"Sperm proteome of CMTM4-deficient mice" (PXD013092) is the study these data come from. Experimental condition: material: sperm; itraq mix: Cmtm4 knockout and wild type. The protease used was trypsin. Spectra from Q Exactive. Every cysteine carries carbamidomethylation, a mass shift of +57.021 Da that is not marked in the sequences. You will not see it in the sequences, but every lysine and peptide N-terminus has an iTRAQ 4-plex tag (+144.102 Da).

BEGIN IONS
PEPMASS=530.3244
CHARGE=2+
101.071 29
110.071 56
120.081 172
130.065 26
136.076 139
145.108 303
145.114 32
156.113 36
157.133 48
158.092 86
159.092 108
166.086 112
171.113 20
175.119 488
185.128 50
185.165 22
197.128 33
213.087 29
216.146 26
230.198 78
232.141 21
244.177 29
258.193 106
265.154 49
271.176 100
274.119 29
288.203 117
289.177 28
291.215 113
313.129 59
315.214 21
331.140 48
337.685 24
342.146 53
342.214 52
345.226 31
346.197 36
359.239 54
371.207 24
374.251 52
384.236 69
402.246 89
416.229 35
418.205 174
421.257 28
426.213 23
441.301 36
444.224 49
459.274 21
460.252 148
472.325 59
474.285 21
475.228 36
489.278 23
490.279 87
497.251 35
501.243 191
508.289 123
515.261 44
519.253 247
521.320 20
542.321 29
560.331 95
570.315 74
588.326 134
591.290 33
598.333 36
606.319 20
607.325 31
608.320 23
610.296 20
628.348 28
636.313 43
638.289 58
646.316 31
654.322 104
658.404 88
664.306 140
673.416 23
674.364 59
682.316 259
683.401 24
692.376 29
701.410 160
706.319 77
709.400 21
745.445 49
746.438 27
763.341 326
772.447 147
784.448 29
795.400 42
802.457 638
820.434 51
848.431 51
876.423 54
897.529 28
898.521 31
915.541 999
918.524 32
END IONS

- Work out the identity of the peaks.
  m/z 175.119: y1
m/z 288.203: y2
m/z 359.239: y3
m/z 472.325: y4
m/z 658.404: y5
m/z 802.457: y7
m/z 258.193: b1
m/z 315.214: b2
m/z 402.246: b3
m/z 588.326: b4
m/z 701.410: b5
m/z 772.447: b6
m/z 158.092: y1-NH3
m/z 271.176: y2-NH3
m/z 342.214: y3-NH3
m/z 784.448: y7-H2O
m/z 384.236: b3-H2O
m/z 570.315: b4-H2O
m/z 683.401: b5-H2O
m/z 230.198: a1
m/z 374.251: a3
m/z 560.331: a4
m/z 673.416: a5
m/z 521.320: prec-H2O(2+)
m/z 313.129: internal GSW-H2O
m/z 331.140: internal GSW
m/z 371.207: internal WLA
m/z 444.224: internal GSWL
m/z 159.092: Imm-W
m/z 145.108: intact tag

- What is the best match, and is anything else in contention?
  LGSWLAIR (firm, 99%)

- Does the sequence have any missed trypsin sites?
  No, none.

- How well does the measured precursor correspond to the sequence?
  Expected m/z 530.3252; deviation -1.5 ppm.

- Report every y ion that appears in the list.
  y1, y2, y3, y4, y5 and y7.